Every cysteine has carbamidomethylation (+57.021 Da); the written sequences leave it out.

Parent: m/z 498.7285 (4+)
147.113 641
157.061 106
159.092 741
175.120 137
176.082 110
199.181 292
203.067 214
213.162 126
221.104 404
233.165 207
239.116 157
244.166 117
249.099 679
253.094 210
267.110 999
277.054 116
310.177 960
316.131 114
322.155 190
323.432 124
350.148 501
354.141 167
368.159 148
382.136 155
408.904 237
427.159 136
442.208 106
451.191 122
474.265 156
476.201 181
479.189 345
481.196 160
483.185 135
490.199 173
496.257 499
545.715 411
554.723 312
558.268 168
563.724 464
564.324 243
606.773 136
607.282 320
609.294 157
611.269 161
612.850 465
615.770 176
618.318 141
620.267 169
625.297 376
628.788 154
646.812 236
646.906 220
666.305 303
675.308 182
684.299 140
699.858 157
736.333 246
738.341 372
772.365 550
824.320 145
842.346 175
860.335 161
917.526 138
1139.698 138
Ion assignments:
267.11 → b2
310.18 → y2
159.09 → immonium W
249.10 → b4^2
147.11 → y1
350.15 → b3-H2O
496.26 → y3
563.72 → b9^2
625.30 → y4
479.19 → b4-H2O
607.28 → y4-H2O
554.72 → b9-H2O^2
666.31 → y10-NH3^2
736.33 → y5-NH3
253.09 → int DH
615.77 → y9-NH3^2
842.35 → b7-H2O
490.20 → b8-H2O^2
620.27 → b10^2
558.27 → y8-NH3^2
354.14 → int TDH
611.27 → b10-H2O^2
860.34 → b7
239.12 → a2
382.14 → int DHE
368.16 → b3
684.30 → b11^2
483.19 → int TDHE
316.13 → int EW
Proposed peptide: EHTEFTDHELQEWYK
Certainty: 99%
Elemental formula: C90H122N22O30; Calculated mass: 1990.8697 Da; Bonds covered: 10 of 14; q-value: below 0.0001; Taxon: Mus musculus; Residues whose order the peaks leave open: E1-H2, F5-D7, H8-E9

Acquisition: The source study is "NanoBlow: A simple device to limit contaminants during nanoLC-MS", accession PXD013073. Sample source (organism): Mus musculus. Sample details: material: brain tryptic digest; dose: 100 ng peptide injected. Enzyme: trypsin. These are HCD spectra acquired on Q Exactive.